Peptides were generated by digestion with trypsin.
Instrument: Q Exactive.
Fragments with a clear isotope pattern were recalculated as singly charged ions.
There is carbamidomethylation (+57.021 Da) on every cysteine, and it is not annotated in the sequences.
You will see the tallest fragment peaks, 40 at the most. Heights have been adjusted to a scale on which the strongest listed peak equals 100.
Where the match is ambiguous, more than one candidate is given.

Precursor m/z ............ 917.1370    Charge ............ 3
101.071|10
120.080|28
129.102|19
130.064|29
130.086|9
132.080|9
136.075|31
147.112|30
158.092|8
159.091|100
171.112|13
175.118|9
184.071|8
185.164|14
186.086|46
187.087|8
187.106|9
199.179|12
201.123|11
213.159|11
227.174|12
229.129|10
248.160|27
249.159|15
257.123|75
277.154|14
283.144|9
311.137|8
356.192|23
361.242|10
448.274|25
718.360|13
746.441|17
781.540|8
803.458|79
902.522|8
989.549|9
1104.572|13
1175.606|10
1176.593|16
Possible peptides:
- NAAVSQFGSGWAWLVADSVGGQLSITK | 99%
Formula: C124H189N33O38
Error: +0.7 ppm
Measured neutral mass: 2748.389 Da
Order not shown by the fragments: N1-A2, S5-F7, G8-V15, G21-L23
Peak identities:
m/z 159.091: imm. W
m/z 803.458: y8
m/z 257.123: b3
m/z 186.086: b2
m/z 147.112: y1
m/z 120.080: imm. F
m/z 248.160: y2
m/z 448.274: y4
m/z 356.192: b4
m/z 129.102: y1-H2O
m/z 746.441: y7
m/z 185.164: LV-CO internal
m/z 718.360: b7
m/z 171.112: AV internal
m/z 1104.572: y11
m/z 213.159: LV internal
m/z 201.123: LS internal
m/z 1175.606: y12
m/z 101.071: imm. Q
m/z 229.129: a3
m/z 361.242: y3
m/z 130.086: y1-NH3
m/z 989.549: y10
m/z 187.106: VS internal
m/z 902.522: y9
m/z 158.092: a2